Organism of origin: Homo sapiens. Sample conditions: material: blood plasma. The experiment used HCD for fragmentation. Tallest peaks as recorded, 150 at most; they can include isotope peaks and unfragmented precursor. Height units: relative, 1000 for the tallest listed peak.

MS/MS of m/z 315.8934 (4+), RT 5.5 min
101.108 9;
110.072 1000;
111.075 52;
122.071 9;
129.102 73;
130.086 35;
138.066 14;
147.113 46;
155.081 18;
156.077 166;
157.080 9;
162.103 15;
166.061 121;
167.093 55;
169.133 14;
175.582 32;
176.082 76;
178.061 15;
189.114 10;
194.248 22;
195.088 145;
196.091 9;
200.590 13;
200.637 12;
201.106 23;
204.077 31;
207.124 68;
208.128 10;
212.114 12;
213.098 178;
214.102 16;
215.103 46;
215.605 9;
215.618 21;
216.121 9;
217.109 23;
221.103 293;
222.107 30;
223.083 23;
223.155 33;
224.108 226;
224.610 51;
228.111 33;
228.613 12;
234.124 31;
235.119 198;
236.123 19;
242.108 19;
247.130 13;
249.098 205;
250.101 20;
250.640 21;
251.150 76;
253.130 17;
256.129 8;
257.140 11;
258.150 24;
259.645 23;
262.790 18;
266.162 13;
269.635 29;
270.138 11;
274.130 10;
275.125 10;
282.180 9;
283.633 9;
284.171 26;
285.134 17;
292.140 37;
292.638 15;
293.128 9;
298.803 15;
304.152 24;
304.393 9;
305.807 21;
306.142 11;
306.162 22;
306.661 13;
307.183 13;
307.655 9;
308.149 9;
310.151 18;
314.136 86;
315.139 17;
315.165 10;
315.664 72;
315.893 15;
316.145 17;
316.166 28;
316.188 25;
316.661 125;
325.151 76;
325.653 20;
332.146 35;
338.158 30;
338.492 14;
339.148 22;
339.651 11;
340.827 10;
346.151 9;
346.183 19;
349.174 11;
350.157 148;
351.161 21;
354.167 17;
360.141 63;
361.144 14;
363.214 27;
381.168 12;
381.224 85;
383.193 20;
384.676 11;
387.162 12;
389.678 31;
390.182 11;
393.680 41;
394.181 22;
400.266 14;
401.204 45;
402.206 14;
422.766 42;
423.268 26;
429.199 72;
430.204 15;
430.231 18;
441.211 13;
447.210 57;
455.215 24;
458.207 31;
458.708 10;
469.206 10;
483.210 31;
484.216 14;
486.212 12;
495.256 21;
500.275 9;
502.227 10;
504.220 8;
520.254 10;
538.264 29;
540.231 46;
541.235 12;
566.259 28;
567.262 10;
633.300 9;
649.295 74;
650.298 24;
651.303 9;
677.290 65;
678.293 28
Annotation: 156.08 is y1 +H | 213.10 is y2 +G | 350.16 is y3 +H | 175.58 is y3^2 | 447.21 is y4 +P | 224.11 is y4^2 | 292.64 is y5^2 +H | 389.68 is y7^2 +GH | 458.21 is y8^2 +H | 305.81 is y8^3 | 338.16 is y9^3 +P | 249.10 is b2 +[Gln->pyro-Glu]-QH | 346.15 is b3 +P | 483.21 is b4 +H | 242.11 is b4^2 | 540.23 is b5 +G | 677.29 is b6 +H | 339.15 is b6^2 | 138.07 is y1-H2O | 195.09 is y2-H2O | 332.15 is y3-H2O | 429.20 is y4-H2O | 221.10 is a2 | 455.22 is a4 | 649.30 is a6 | 315.89 is parent^4 | 207.12 is internal-HP-CO | 235.12 is internal-HP | 247.13 is internal-HH-CO | 275.13 is internal-HH | 292.14 is internal-PHG | 469.21 is internal-HGHH | 566.26 is internal-PHGHH | 110.07 is Imm-H | 111.08 is Imm-H isotope | 157.08 is y1 isotope | 196.09 is y2-H2O isotope | 208.13 is internal-HP-CO isotope | 214.10 is y2 isotope | 222.11 is a2 isotope | 224.61 is y4^2 isotope | 236.12 is internal-HP isotope | 250.10 is b2 isotope | 306.14 is y8^3 isotope | 316.15 is parent^4 isotope | 338.49 is y9^3 isotope | 339.65 is b6^2 isotope | 351.16 is y3 isotope | 390.18 is y7^2 isotope | 430.20 is y4-H2O isotope | 458.71 is y8^2 isotope | 484.22 is b4 isotope | 541.24 is b5 isotope | 567.26 is internal-PHGHH isotope | 650.30 is a6 isotope | 651.30 is a6 2nd isotope | 678.29 is b6 isotope
Rank 1: [Gln->pyro-Glu]-QHPHGHHPHGH
Est. probability: 99%
Modified residues: cyclisation to pyroglutamate on the N-terminus; Monoisotopic mass: 1259.5445 Da; Mass error: -0.0 ppm; Bond coverage: 9 of 10; Protein match: Histidine-rich glycoprotein (HRG, P04196); Taxon: Homo sapiens; Neutral mass: 1259.544 Da; Residues the ladder does not order: Q1-H2